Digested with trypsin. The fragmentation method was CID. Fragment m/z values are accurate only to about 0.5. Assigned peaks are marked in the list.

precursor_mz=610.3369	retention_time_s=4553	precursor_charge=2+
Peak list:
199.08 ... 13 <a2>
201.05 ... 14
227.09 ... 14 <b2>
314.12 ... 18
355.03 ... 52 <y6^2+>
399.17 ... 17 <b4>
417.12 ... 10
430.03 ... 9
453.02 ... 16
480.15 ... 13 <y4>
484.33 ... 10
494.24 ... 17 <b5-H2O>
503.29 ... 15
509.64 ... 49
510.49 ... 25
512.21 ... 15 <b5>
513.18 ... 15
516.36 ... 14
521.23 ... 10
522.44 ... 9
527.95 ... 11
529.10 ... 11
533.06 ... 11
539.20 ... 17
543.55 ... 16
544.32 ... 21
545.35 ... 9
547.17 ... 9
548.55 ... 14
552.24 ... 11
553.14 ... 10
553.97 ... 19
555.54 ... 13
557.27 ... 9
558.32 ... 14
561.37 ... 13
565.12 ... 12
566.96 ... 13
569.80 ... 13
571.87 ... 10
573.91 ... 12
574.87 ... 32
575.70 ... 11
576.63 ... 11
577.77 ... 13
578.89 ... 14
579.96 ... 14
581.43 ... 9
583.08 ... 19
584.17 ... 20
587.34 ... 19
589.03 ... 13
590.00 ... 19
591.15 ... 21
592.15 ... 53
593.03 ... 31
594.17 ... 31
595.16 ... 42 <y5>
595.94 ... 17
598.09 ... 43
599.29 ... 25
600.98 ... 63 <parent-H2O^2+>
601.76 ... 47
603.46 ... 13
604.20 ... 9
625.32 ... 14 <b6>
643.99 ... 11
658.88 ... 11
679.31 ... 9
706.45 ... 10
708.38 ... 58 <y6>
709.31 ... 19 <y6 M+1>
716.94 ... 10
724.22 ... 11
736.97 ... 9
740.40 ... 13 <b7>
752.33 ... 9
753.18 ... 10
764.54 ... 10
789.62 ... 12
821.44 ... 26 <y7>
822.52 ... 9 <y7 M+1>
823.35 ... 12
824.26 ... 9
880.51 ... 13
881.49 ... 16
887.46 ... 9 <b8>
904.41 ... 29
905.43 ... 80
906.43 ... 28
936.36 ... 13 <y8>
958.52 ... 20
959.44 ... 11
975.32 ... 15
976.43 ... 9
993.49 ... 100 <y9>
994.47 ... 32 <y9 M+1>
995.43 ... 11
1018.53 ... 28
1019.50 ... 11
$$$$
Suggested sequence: LLGDLLDFSAR
Confidence in the match: 0.99
Molecular formula: C55H90N14O17
Calculated mass: 1218.6608 Da
Precursor error: -1.3 ppm
Matched intensity: 28%
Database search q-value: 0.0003
Observed mass: 1218.659 Da
Order not fixed by the main ion series: S9-R11